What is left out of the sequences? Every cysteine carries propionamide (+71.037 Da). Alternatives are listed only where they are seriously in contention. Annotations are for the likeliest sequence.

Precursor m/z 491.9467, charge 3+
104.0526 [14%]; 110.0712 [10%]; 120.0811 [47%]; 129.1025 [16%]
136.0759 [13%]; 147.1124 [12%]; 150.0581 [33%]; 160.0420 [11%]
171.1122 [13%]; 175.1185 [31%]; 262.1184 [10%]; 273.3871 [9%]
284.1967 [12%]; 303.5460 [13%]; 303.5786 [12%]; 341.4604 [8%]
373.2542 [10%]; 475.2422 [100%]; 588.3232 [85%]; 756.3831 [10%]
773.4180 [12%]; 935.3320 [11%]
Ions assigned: 175.1185 is y1 | 475.2422 is y3 | 588.3232 is y4 | 171.1122 is b2 | 284.1967 is b3 | 773.4180 is b7 | 262.1184 is int(FN) | 120.0811 is imm(F)
Candidate peptides:
* LGLVEFNILWNR (confident)
Formula: C70H108N18O17
Calculated mass: 1472.8140 Da
Precursor mass error: +2.9 ppm
Intensity explained: 63%
Taxon: Bos taurus

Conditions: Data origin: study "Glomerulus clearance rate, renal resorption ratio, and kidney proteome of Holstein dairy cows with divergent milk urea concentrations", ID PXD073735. The sample analysed here came from Bos taurus. Experimental condition: strain: German Holstein; material: kidney cortex and medulla; medium: total mixed ration, 15% crude protein. The proteins were cleaved with trypsin. The measurements were made on Q Exactive HF.